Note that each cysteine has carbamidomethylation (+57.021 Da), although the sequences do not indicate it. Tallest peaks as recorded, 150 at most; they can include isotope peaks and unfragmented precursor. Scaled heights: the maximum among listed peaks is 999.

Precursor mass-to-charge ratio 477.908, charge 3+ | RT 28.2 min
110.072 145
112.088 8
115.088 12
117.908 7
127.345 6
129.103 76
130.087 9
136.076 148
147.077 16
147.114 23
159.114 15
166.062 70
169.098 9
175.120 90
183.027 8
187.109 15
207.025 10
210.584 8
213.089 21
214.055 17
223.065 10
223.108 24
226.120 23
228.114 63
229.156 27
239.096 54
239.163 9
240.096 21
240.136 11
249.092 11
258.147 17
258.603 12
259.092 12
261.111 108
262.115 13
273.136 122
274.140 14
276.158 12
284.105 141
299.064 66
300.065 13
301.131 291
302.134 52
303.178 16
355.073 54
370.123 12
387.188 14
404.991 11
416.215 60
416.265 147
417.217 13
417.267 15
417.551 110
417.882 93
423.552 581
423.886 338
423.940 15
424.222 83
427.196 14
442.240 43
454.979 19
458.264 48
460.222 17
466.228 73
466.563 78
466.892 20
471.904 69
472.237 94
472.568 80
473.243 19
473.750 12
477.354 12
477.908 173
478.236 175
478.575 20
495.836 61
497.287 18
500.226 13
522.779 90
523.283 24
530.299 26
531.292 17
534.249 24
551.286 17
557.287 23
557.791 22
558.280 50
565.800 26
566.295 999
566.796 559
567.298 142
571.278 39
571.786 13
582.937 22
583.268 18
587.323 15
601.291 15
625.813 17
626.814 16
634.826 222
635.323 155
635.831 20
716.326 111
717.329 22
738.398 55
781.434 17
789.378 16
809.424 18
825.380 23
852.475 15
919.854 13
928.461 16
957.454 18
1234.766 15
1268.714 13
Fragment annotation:
* 175.12 = y(1)
* 303.18 = y(2)
* 416.27 = y(3)
* 531.29 = y(4)
* 789.38 = y(6)
* 522.78 = y(8)²⁺
* 566.30 = y(9)²⁺
* 634.83 = y(10)²⁺
* 423.55 = y(10)³⁺
* 301.13 = b(2)
* 928.46 = y(7)-NH3
* 557.29 = y(9)-H2O²⁺
* 273.14 = a(2)
* 471.90 = precursor-H2O³⁺
* 477.91 = precursor³⁺
* 159.11 = int. SV-CO
* 169.10 = int. SV-H2O
* 187.11 = int. SV
* 259.09 = int. Q[Deamidated]E
* 110.07 = Imm-H
* 112.09 = Imm-R-NH3
* 136.08 = Imm-Y
* 274.14 = a(2) iso1
* 302.13 = b(2) iso1
* 417.27 = y(3) iso1
* 423.89 = y(10)³⁺ iso1
* 424.22 = y(10)³⁺ iso2
* 472.24 = precursor-H2O³⁺ iso1
* 472.57 = precursor-H2O³⁺ iso2
* 523.28 = y(8)²⁺ iso1
* 557.79 = y(9)-H2O²⁺ iso1
* 566.80 = y(9)²⁺ iso1
* 567.30 = y(9)²⁺ iso2
* 635.32 = y(10)²⁺ iso1
Peptide call: YHSVRQ[Deamidated]EDLQR
Match confidence: almost certain
Alternatives: n/a
Molecular formula: C60H94N20O21 | Explained intensity: 65% | Residues whose order the peaks leave open: V4-R5, Q6-E7

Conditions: The sample comes from Homo sapiens. The proteins had been digested by trypsin. The method of fragmentation was HCD.